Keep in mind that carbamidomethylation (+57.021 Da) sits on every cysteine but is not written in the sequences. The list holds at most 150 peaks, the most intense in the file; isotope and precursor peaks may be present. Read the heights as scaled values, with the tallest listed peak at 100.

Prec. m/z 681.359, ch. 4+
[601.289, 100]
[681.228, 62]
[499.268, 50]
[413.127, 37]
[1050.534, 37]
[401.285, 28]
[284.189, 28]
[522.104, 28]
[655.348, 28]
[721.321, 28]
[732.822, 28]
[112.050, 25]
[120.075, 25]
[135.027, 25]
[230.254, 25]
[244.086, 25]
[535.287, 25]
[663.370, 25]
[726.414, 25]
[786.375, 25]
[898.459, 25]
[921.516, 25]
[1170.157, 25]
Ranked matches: {"NEVTGANVLVAIFSEQESQAAYLLR": 0.60}
Measured neutral mass: 2721.407 Da
Identified fragments:
401.29 y3
921.52 y8
898.46 b9

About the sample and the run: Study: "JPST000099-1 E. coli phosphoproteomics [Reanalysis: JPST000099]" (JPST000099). Taxon: Escherichia coli. Sample details: extract: phosphopeptide enrichment. The sample was digested using trypsin. The mass spectrometer used for acquisition was TripleTOF 5600.